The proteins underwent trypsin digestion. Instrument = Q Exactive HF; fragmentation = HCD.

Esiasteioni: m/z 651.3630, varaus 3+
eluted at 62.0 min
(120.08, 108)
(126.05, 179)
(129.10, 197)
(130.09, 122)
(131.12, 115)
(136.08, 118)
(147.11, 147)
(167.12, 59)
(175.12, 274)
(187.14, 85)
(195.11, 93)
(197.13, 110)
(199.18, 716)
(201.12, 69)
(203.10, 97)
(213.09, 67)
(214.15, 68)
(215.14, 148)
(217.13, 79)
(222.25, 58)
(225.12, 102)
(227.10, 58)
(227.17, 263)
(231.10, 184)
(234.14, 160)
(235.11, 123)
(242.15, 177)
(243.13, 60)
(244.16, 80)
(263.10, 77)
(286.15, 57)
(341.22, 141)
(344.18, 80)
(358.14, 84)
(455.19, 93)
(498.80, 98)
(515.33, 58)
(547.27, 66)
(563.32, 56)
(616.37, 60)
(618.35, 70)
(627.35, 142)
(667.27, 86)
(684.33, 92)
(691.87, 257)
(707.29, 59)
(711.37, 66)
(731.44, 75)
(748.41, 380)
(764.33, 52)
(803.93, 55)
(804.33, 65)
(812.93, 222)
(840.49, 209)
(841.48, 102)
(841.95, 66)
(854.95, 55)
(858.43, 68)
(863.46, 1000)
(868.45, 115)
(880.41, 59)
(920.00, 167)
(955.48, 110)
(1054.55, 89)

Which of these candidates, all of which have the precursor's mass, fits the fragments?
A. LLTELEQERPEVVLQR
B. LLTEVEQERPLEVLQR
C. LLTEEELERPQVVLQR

A = LLTELEQERPEVVLQR. The counts of b and y ions that match are 12 for A, 7 for B and 7 for C.

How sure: 99%
Labelled peaks: y1 = 175.12; int. LT-CO = 187.14; int. LT-H2O = 197.13; a2 = 199.18; int. TE-CO = 203.10; int. TE-H2O = 213.09; int. LQ-CO = 214.15; int. LT = 215.14; int. EL-H2O = 225.12; int. PE = 227.10; b2 = 227.17; int. TE = 231.10; int. LQ = 242.15; int. EL = 243.13; y2-NH3 = 286.15; int. VLQ = 341.22; int. LTE = 344.18; y8 2+ = 498.80; y4 = 515.33; y9 2+ = 563.32; y10 2+ = 627.35; y11 2+ = 691.87; y12 2+ = 748.41; y13-H2O 2+ = 803.93; y13 2+ = 812.93; y7 = 840.49; y14 2+ = 863.46; y15 2+ = 920.00